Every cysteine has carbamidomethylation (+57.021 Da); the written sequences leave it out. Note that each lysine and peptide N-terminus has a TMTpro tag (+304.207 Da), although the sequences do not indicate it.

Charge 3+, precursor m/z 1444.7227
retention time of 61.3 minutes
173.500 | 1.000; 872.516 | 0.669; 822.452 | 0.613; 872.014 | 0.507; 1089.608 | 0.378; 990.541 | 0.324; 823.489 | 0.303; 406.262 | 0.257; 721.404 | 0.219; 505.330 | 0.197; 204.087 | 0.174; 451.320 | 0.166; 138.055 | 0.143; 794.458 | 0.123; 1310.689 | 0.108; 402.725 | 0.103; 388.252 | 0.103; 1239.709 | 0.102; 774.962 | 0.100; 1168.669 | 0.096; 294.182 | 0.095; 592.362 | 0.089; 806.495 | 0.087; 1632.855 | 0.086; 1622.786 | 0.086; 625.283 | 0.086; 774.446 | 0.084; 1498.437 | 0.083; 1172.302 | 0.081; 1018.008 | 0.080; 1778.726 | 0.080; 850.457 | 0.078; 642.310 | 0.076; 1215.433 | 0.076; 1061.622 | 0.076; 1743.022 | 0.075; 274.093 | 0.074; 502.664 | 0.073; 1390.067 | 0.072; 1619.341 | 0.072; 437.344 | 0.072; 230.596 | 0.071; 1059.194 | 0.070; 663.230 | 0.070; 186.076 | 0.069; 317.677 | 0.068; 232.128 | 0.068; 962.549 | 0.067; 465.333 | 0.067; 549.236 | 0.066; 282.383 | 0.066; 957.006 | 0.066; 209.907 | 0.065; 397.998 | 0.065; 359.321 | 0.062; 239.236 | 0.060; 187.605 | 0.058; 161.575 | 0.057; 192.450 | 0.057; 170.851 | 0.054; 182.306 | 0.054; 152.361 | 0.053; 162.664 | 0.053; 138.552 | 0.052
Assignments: 451.320 = y(1), 1168.669 = y(7), 1239.709 = y(8), 774.962 = y(11)^2, 823.489 = y(12)^2, 1743.022 = y(13), 872.014 = y(13)^2, 406.262 = b(1), 505.330 = b(2), 592.362 = b(3), 721.404 = b(4), 822.452 = b(5), 990.541 = b(7), 1089.608 = b(8), 794.458 = a(5), 962.549 = a(7), 1061.622 = a(8), 294.182 = VPP internal, 625.283 = PPVSED internal, 872.516 = y(13)^2 isotope
Proposed peptide: TVSETPAVPPVSEDEDDDDDATPPPVIAPRPEHTK (strong, 90%)
Theoretical neutral mass: 4331.1578 Da
Error: -2.7 ppm
Explained intensity: 52%
Neutral mass: 4331.146 Da

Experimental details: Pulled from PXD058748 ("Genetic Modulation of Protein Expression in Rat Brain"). Species of origin: Rattus norvegicus. Sample conditions: material: whole brain. The peptides come from proteins digested with trypsin. For these measurements the instrument was Orbitrap Fusion and fragmentation was done by HCD.